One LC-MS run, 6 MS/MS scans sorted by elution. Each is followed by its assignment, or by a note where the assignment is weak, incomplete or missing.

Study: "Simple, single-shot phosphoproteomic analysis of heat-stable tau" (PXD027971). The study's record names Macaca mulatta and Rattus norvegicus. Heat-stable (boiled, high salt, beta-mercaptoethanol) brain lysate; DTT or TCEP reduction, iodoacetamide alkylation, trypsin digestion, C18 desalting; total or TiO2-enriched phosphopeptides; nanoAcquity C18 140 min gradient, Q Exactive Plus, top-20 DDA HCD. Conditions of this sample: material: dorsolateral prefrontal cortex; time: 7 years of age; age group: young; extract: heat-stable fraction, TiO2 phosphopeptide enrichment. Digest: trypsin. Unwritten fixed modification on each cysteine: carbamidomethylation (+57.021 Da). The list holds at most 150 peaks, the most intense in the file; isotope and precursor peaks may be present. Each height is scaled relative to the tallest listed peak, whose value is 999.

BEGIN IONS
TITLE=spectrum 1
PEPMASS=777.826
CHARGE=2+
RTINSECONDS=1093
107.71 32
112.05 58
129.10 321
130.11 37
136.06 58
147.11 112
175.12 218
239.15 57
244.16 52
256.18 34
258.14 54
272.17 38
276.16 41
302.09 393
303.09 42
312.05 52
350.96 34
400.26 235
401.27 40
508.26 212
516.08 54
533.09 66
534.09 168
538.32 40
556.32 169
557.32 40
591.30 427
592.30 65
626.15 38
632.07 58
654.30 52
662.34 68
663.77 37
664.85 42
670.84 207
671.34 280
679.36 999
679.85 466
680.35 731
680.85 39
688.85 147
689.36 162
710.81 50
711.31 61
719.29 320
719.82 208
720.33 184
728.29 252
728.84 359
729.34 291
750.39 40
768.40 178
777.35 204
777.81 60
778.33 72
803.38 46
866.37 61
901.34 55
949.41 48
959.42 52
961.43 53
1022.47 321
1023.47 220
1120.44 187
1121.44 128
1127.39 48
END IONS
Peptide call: VRHDT[+79.9663]PDSS[+79.9663]PKR
Reliability: fair, 80%
Close rivals: VRHDT[+79.9663]PDS[+79.9663]SPKR [speculative, 15%]
What each peak is (first sequence):
- 175.12: y1
- 239.15: b2-NH3
- 256.18: b2
- 400.26: y3
- 401.27: y3 iso1
- 508.26: b4
- 556.32: y5-H3PO4
- 591.30: b5-H3PO4
- 592.30: b5-H3PO4 iso1
- 654.30: y5
- 671.34: y6-H3PO4
- 719.29: y11-H2O^2+
- 728.29: y11^2+
- 728.84: precursor-H3PO4^2+
- 729.34: precursor-H3PO4^2+ iso1
- 768.40: y7-H3PO4
- 803.38: b7-H3PO4
- 866.37: y7
- 901.34: b7
- 949.41: y8-H3PO4

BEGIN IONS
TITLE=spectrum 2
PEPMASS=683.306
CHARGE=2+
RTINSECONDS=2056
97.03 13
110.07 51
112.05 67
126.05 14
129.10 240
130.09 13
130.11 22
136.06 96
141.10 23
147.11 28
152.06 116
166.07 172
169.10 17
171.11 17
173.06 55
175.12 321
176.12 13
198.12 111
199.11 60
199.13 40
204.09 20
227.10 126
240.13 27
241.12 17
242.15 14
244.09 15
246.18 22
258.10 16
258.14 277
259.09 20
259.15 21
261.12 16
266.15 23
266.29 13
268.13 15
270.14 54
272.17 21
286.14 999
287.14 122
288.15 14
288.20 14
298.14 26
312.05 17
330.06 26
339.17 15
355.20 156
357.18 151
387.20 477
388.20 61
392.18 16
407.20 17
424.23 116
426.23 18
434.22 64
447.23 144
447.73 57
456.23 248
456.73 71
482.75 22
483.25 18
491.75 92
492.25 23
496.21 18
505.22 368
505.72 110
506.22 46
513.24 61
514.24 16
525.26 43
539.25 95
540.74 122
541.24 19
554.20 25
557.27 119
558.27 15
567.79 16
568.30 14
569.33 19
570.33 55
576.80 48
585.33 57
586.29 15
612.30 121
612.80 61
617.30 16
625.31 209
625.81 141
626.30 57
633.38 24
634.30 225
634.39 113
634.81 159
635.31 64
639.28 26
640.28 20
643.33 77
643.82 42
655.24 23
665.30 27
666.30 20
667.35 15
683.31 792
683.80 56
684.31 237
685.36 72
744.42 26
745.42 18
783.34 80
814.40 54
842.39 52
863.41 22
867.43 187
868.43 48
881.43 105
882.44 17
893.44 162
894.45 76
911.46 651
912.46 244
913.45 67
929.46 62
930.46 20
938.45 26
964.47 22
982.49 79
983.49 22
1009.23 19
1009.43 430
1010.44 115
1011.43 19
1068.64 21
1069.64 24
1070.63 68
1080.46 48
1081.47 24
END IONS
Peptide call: DGLAPEKTS[+79.9663]PDR
Reliability: firm, 98%
What each peak is:
- 141.10: int. AP-CO
- 169.10: int. AP
- 171.11: int. GL
- 173.06: b2
- 175.12: y1
- 176.12: y1 iso1
- 199.11: int. PE-CO
- 227.10: int. PE
- 242.15: int. GLA
- 258.14: a3
- 259.15: a3 iso1
- 268.13: b3-H2O
- 286.14: b3
- 287.14: b3 iso1
- 288.15: b3 iso2
- 298.14: int. APE
- 339.17: b4-H2O
- 355.20: int. PEK
- 357.18: b4
- 387.20: y3
- 388.20: y3 iso1
- 392.18: y6^2+
- 426.23: int. APEK
- 456.23: y8-H3PO4^2+
- 456.73: y8-H3PO4^2+ iso1
- 491.75: y9-H3PO4^2+
- 492.25: y9-H3PO4^2+ iso1
- 496.21: y8-H2O^2+
- 505.22: y8^2+
- 505.72: y8^2+ iso1
- 506.22: y8^2+ iso2
- 540.74: y9^2+
- 541.24: y9^2+ iso1
- 554.20: y4
- 557.27: y5-H3PO4
- 558.27: y5-H3PO4 iso1
- 576.80: y11-H3PO4^2+
- 655.24: y5
- 683.31: precursor^2+
- 685.36: y6-H3PO4
- 783.34: y6
- 814.40: y7-H3PO4
- 881.43: b9-H3PO4
- 882.44: b9-H3PO4 iso1
- 911.46: y8-H3PO4
- 912.46: y8-H3PO4 iso1
- 982.49: y9-H3PO4
- 983.49: y9-H3PO4 iso1
- 1009.43: y8
- 1010.44: y8 iso1
- 1080.46: y9
- 1081.47: y9 iso1

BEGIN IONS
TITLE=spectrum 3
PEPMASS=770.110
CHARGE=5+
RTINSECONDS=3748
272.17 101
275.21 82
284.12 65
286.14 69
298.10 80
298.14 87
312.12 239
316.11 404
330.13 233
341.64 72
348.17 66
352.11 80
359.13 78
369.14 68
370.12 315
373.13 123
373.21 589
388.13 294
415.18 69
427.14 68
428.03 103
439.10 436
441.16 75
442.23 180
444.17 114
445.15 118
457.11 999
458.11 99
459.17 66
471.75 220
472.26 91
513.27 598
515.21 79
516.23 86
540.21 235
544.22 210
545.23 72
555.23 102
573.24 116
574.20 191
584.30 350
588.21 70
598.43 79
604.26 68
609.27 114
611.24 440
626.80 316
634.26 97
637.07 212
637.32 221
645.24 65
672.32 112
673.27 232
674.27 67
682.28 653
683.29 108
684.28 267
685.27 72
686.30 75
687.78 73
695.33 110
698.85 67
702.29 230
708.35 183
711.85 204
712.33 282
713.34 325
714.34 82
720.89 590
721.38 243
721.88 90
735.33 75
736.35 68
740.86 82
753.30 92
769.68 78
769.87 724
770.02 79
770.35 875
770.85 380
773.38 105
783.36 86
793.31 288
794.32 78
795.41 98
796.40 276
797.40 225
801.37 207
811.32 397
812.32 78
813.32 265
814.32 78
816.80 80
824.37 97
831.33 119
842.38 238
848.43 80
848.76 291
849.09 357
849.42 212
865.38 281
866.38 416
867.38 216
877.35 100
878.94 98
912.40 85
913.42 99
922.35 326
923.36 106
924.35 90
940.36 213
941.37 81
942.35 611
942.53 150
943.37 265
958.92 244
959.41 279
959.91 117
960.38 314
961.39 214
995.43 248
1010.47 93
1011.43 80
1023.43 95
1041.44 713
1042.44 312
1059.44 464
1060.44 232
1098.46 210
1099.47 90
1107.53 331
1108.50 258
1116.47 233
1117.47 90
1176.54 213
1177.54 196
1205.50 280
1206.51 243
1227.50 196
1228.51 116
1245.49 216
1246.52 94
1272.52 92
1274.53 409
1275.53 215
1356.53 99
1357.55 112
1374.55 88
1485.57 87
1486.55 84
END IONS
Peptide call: EEEGKEEEVGEEEEAEGGEEAAKS[+79.9663]PPAEEAAS[+79.9663]PEK
Reliability: firm, 99%
What each peak is:
- 286.14: int. EVG
- 298.10: int. EEG-H2O
- 298.14: int. PAE
- 312.12: int. EEA-H2O
- 316.11: int. EEG
- 330.13: int. EEA
- 341.64: y6^2+
- 370.12: b3-H2O
- 373.13: int. EGGE
- 373.21: y3
- 388.13: b3
- 415.18: int. EEVG
- 427.14: b4-H2O
- 442.23: y4-H3PO4
- 445.15: b4
- 459.17: int. EEEA
- 513.27: y5-H3PO4
- 516.23: int. KEEE
- 540.21: y4
- 584.30: y6-H3PO4
- 611.24: y5
- 682.28: y6
- 683.29: y6 iso1
- 684.28: b6-H2O
- 685.27: b6-NH3
- 687.78: b12^2+
- 702.29: b6
- 713.34: y7-H3PO4
- 714.34: y7-H3PO4 iso1
- 793.31: y7-H2O
- 794.32: y7-H2O iso1
- 811.32: y7
- 812.32: y7 iso1
- 813.32: b7-H2O
- 831.33: b7
- 842.38: y8-H3PO4
- 877.35: y16-H2O^2+
- 913.42: y9-H3PO4
- 922.35: y8-H2O
- 923.36: y8-H2O iso1
- 940.36: y8
- 958.92: y19-H3PO4^2+
- 959.41: y19-H3PO4^2+ iso1
- 959.91: y19-H3PO4^2+ iso2
- 960.38: b8
- 961.39: b8 iso1
- 1010.47: y10-H3PO4
- 1023.43: y20-H3PO4^2+
- 1059.44: b9
- 1060.44: b9 iso1
- 1098.46: b10-H2O
- 1107.53: y11-H3PO4
- 1116.47: b10
- 1117.47: b10 iso1
- 1205.50: y11
- 1206.51: y11 iso1
- 1227.50: b11-H2O
- 1228.51: b11-H2O iso1
- 1272.52: b24-H3PO4^2+
- 1274.53: y12-H3PO4
- 1275.53: y12-H3PO4 iso1
- 1356.53: b12-H2O
- 1374.55: b12
- 1485.57: b13-H2O

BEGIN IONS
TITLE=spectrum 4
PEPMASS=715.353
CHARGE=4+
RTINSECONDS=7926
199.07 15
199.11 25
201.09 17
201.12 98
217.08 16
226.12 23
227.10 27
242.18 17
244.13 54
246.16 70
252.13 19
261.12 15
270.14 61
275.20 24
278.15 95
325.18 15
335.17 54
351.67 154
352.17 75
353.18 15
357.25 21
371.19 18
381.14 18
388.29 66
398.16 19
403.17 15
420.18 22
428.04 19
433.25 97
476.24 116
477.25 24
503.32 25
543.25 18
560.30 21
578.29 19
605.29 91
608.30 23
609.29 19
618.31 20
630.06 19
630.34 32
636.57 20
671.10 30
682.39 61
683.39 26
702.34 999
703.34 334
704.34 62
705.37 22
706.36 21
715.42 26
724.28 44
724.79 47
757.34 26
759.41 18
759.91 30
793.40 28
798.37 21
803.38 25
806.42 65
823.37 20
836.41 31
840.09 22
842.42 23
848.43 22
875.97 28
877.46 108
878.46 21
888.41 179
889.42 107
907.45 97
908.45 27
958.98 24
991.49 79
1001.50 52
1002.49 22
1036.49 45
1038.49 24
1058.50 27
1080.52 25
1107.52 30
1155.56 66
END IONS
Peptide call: SLS[+79.9663]TSGESLYHVLGLDKNATSDDIKK
Reliability: tentative, 45%
Close rivals: SLSTSGES[+79.9663]LYHVLGLDKNATSDDIKK [speculative, 15%]; SLSTS[+79.9663]GESLYHVLGLDKNATSDDIKK [speculative, 10%]; SLST[+79.9663]SGESLYHVLGLDKNATSDDIKK [speculative, 5%]; something unlisted [speculative, 25%]
What each peak is (first sequence):
- 201.12: b2
- 270.14: b3-H3PO4
- 275.20: y2
- 371.19: b4-H3PO4
- 388.29: y3
- 503.32: y4
- 560.30: y10^2+
- 609.29: y11-NH3^2+
- 705.37: y6
- 759.41: y14^2+
- 759.91: y14^2+ iso1
- 806.42: y7
- 877.46: y8
- 878.46: y8 iso1
- 958.98: y17^2+
- 991.49: y9

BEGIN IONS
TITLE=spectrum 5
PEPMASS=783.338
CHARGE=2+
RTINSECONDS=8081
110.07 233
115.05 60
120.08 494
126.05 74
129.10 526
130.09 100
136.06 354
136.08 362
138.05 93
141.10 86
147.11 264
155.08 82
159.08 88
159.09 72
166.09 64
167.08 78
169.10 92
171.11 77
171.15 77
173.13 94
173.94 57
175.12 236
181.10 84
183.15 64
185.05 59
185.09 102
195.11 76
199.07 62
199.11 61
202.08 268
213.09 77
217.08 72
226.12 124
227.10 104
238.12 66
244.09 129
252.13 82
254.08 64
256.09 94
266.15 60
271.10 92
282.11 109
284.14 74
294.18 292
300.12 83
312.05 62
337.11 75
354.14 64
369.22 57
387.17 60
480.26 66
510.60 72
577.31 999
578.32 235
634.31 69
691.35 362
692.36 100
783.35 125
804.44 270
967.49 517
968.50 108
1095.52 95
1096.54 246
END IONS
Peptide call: SNS[+79.9663]TEYLNPWFK
Reliability: good, 90%
Close rivals: SNST[+79.9663]EYLNPWFK [speculative, 10%]
What each peak is (first sequence):
- 120.08: immonium F
- 129.10: y1-H2O
- 130.09: y1-NH3
- 136.08: immonium Y
- 147.11: y1
- 159.09: immonium W
- 185.05: b2-NH3
- 202.08: b2
- 271.10: b3-H3PO4
- 284.14: int. PW
- 294.18: y2
- 480.26: y3
- 577.31: y4
- 578.32: y4 iso1
- 691.35: y5
- 804.44: y6
- 967.49: y7
- 968.50: y7 iso1
- 1096.54: y8

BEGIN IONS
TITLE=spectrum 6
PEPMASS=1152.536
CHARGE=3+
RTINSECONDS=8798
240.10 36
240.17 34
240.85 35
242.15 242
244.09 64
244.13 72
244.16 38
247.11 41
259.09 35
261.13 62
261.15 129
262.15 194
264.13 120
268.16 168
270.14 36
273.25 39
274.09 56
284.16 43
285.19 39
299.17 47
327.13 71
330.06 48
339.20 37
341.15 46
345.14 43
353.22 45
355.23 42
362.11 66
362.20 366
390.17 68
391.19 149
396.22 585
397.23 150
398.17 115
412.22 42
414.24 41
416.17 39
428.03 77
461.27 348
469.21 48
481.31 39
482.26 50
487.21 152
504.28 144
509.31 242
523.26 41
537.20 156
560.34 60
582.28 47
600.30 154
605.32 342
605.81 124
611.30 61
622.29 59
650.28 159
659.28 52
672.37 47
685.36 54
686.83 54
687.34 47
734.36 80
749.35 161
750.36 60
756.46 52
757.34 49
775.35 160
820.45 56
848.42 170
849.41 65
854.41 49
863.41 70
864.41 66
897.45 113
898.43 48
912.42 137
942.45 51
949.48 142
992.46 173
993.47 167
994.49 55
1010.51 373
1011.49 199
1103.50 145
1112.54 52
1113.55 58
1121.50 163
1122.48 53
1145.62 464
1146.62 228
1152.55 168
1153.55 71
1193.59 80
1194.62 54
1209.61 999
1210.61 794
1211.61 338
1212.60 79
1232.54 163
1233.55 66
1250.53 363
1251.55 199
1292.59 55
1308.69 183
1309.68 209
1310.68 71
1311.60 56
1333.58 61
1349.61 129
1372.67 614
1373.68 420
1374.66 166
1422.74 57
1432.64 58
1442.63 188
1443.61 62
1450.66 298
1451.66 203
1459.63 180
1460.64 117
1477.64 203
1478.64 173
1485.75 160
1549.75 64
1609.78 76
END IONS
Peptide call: LQSTEFS[+79.9663]PSGSETGSPGLQIYPYEM[+15.9949]LVVTNK
Reliability: tentative, 50%
Close rivals: LQSTEFSPSGSETGS[+79.9663]PGLQIYPYEM[+15.9949]LVVTNK [speculative, 25%]; LQS[+79.9663]TEFSPSGSETGSPGLQIYPYEM[+15.9949]LVVTNK [speculative, 5%]; something unlisted [speculative, 20%]
What each peak is (first sequence):
- 242.15: b2
- 244.13: y2-NH3
- 261.15: y2
- 268.16: int. PGL
- 299.17: int. GLQ
- 355.23: int. LQI
- 362.20: y3
- 390.17: int. EM[+15.9949]L
- 396.22: int. PGLQ
- 397.23: int. PGLQ iso1
- 412.22: b4-H2O
- 414.24: int. VVTN
- 461.27: y4
- 509.31: int. PGLQI
- 537.20: int. PYEM[+15.9949]
- 560.34: y5
- 650.28: int. PYEM[+15.9949]L
- 672.37: int. PGLQIY
- 749.35: int. PYEM[+15.9949]LV
- 750.36: int. PYEM[+15.9949]LV iso1
- 756.46: y7-CH4SO
- 775.35: b7-H3PO4
- 1103.50: b11-H3PO4
- 1145.62: y10-CH4SO
- 1146.62: y10-CH4SO iso1
- 1209.61: y10
- 1210.61: y10 iso1
- 1211.61: y10 iso2
- 1232.54: b12-H3PO4
- 1233.55: b12-H3PO4 iso1
- 1333.58: b13-H3PO4
- 1372.67: y11
- 1373.68: y11 iso1
- 1477.64: b15-H3PO4
- 1478.64: b15-H3PO4 iso1
- 1485.75: y12